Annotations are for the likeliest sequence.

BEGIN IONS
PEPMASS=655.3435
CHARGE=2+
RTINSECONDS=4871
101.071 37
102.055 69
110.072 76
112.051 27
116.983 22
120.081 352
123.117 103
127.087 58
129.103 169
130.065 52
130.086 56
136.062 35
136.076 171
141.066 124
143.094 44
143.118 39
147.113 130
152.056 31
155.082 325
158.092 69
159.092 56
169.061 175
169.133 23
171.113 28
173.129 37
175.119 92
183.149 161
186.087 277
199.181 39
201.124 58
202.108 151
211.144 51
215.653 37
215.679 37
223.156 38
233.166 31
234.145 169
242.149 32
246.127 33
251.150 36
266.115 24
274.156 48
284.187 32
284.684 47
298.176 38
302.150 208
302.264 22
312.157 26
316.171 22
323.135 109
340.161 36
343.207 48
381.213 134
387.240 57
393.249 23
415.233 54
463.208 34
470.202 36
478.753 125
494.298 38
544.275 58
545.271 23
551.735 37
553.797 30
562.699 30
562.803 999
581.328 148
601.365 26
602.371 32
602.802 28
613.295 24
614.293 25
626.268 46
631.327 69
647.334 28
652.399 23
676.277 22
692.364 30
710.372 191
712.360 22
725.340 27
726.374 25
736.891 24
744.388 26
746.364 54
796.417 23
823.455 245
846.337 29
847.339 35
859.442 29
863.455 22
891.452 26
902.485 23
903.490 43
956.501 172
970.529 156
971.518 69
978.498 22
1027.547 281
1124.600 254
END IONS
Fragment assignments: {"y1 +K": 147.113, "y2 +S": 234.145, "y3 +F": 381.213, "y4 +L": 494.298, "y5 +S": 581.328, "y6 +E": 710.372, "y7 +L": 823.455, "y8 +F": 970.529, "y9 +G": 1027.547, "y10 +P": 1124.600, "y10++": 562.803, "b2 +AN": 186.087, "b4 +PG": 340.161, "y1-H2O": 129.103, "y1-NH3": 130.086, "y6-H2O": 692.364, "y10-H2O++": 553.797, "b2-NH3": 169.061, "b3-NH3": 266.115, "b4-NH3": 323.135, "b5-NH3": 470.202, "a2": 158.092, "int(PG-CO)": 127.087, "int(PG)": 155.082, "int(SL-CO)": 173.129, "int(SL)": 201.124, "int(PGF)": 302.150, "int(PGFL)": 415.233, "int(PGFLE)": 544.275, "imm. E": 102.055, "imm. F": 120.081}
Best match: ANPGFLESLFSK 99%
PTMs: none; Molecular formula: C61H92N14O18; Calculated mass: 1308.6714 Da; Precursor mass error: +0.8 ppm; Share of listed intensity explained: 61%; Bond coverage: 10 of 11; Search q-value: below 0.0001; From protein: Uncharacterized protein (Esi_0094_0056, D7G915); Position in protein: 65-76; Species: Ectocarpus siliculosus; Neutral mass: 1308.672 Da

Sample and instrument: Material from Ectocarpus siliculosus was analysed. Conditions of this sample: strain: Ec32; material: histones from isolated nuclei; extract: acid-extracted histones, SDS-PAGE gel band, protease digest. Protease for the digest: trypsin. Acquired on Q Exactive HF-X with HCD.